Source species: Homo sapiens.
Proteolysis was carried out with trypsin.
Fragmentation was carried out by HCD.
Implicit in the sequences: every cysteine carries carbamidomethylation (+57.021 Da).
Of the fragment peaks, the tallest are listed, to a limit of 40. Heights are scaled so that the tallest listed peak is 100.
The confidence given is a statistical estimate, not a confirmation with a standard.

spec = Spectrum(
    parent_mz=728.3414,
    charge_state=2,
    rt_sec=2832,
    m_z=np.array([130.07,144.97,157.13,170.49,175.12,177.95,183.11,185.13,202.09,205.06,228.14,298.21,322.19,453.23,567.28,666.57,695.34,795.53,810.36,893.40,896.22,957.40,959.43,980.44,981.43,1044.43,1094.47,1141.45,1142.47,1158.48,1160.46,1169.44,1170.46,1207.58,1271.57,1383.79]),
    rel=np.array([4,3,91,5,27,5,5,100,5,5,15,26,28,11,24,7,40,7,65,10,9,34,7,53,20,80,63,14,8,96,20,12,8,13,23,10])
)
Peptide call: ALINSM(ox)DQNMFR (99%)
Mods: oxidation on M6 | Elemental formula: C60H98N18O20S2 | Error: +2.5 ppm | Intensity explained: 84% | From protein: Protein kinase C theta type (PRKCQ, Q04759) | Position in protein: 681-692 | Protein's organism: Homo sapiens | Order taken from the database: A1-L2
Peak annotations:
- 157.13: a2
- 175.12: y1
- 185.13: b2
- 202.09: int. NS
- 228.14: int. IN
- 298.21: b3
- 322.19: y2
- 453.23: y3
- 567.28: y4
- 695.34: y5
- 810.36: y6
- 893.40: y7-64
- 957.40: y7
- 980.44: y8-64
- 1044.43: y8
- 1094.47: y9-64
- 1141.45: y9-17
- 1158.48: y9
- 1271.57: y10